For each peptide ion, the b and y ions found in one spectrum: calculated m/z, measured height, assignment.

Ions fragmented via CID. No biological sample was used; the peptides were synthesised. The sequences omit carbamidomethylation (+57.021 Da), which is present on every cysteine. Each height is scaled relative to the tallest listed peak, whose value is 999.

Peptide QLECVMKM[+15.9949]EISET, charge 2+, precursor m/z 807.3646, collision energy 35
242.150	45	b(2)
249.108	14	y(2)
336.140	170	y(3)
371.193	81	b(3)
427.202	18	y(7)(2+)
445.217	22	b(7)(2+)
449.224	84	y(4)
492.722	43	y(8)(2+)
531.223	58	b(4)
542.257	108	y(9)(2+)
578.267	48	y(5)
583.256	245	b(9)(2+)
622.272	83	y(10)(2+)
630.292	208	b(5)
639.798	636	b(10)(2+)
683.314	392	b(11)(2+)
725.302	317	y(6)
743.335	392	y(12)(2+)
747.836	933	b(12)(2+)
761.332	311	b(6)
853.397	169	y(7)
889.427	82	b(7)
984.438	249	y(8)
1036.462	56	b(8)
1083.506	92	y(9)
1165.505	232	b(9)
1243.537	104	y(10)
1278.589	999	b(10)
1365.621	216	b(11)
1372.579	51	y(11)
1485.663	12	y(12)

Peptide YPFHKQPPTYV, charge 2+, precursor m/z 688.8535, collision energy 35
261.123	35	b(2)
281.150	54	y(2)
337.176	5	b(5)(2+)
382.197	25	y(3)
401.206	10	b(6)(2+)
408.192	51	b(3)
416.732	8	y(7)(2+)
449.732	20	b(7)(2+)
479.250	85	y(4)
485.261	187	y(8)(2+)
498.259	32	b(8)(2+)
545.251	142	b(4)
548.782	227	b(9)(2+)
558.795	331	y(9)(2+)
576.303	999	y(5)
607.322	347	y(10)(2+)
630.314	860	b(10)(2+)
673.346	123	b(5)
704.361	25	y(6)
801.404	290	b(6)
832.456	242	y(7)
898.457	51	b(7)
969.515	247	y(8)
995.510	9	b(8)
1096.557	44	b(9)
1116.584	108	y(9)
1213.636	3	y(10)
1259.621	4	b(10)

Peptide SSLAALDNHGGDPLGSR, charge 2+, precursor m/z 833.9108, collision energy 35
262.151	5	y(2)
288.155	6	b(3)
319.172	32	y(3)
359.193	12	b(4)
430.230	24	b(5)
432.257	5	y(4)
448.223	4	y(9)(2+)
455.225	2	b(9)(2+)
483.736	2	b(10)(2+)
505.244	7	y(10)(2+)
512.246	28	b(11)(2+)
529.309	999	y(5)
543.314	17	b(6)
562.758	9	y(11)(2+)
569.760	1	b(12)(2+)
618.286	1	b(13)(2+)
619.300	34	y(12)(2+)
644.336	15	y(6)
654.818	58	y(13)(2+)
658.341	27	b(7)
674.828	2	b(14)(2+)
690.337	64	y(14)(2+)
701.358	48	y(7)
703.339	1	b(15)(2+)
746.855	38	b(16)(2+)
746.879	38	y(15)(2+)
758.379	177	y(8)
772.384	13	b(8)
790.395	10	y(16)(2+)
895.438	90	y(9)
909.442	90	b(9)
966.464	39	b(10)
1009.481	185	y(10)
1023.485	26	b(11)
1124.508	154	y(11)
1138.512	732	b(12)
1235.565	4	b(13)
1237.592	74	y(12)
1308.629	38	y(13)
1348.649	38	b(14)
1379.666	10	y(14)
1405.671	9	b(15)
1492.703	12	b(16)
1492.750	12	y(15)